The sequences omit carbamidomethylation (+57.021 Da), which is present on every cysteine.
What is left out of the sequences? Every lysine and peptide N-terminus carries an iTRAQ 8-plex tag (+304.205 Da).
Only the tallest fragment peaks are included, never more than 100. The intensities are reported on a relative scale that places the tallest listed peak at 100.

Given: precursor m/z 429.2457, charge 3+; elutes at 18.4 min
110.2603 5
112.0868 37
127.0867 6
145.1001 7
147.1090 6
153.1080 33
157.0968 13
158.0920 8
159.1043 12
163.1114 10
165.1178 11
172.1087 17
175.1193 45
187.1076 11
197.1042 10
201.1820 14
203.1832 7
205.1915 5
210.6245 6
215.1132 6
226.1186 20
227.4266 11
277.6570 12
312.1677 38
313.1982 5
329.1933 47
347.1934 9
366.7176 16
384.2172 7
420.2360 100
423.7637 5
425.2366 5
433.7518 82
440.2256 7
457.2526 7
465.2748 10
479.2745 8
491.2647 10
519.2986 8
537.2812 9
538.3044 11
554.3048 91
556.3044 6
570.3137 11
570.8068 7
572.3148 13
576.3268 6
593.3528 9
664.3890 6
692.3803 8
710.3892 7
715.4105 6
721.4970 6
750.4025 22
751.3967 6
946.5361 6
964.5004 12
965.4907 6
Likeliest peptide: DVGRPQPGR
Certainty: 99%
Not ruled out: none in contention
Mods: only the fixed ones; Share of listed intensity explained: 66%; Bonds covered: 7 of 8; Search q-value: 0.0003; Measured neutral mass: 1284.715 Da; Order not shown by the fragments: P7-G8
Peak annotations:
ion	m/z
b1	420.2360
y5	554.3048
y8²⁺	433.7518
y3	329.1933
y1	175.1193
y3-NH3	312.1677
R-NH3 immonium	112.0868
y7-NH3	750.4025
internal PQ	226.1186
b4²⁺	366.7176
internal VG	157.0968
y5²⁺	277.6570
y6-NH3²⁺	347.1934
y5-NH3	537.2812
b6²⁺	479.2745
y1-NH3	158.0920
y4-NH3	440.2256
y7²⁺	384.2172
y4	457.2526
b3	576.3268
b4-NH3	715.4105
b8²⁺	556.3044
y2-NH3	215.1132
internal VGR	313.1982
y8-NH3²⁺	425.2366

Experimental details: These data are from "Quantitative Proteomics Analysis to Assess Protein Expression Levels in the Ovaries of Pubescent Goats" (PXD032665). The sample comes from Capra hircus. Sample details: strain: Anhui white goat; material: ovary; itraq mix: prepubertal and pubertal ovaries. The proteins underwent trypsin digestion. For these measurements the instrument was Q Exactive HF.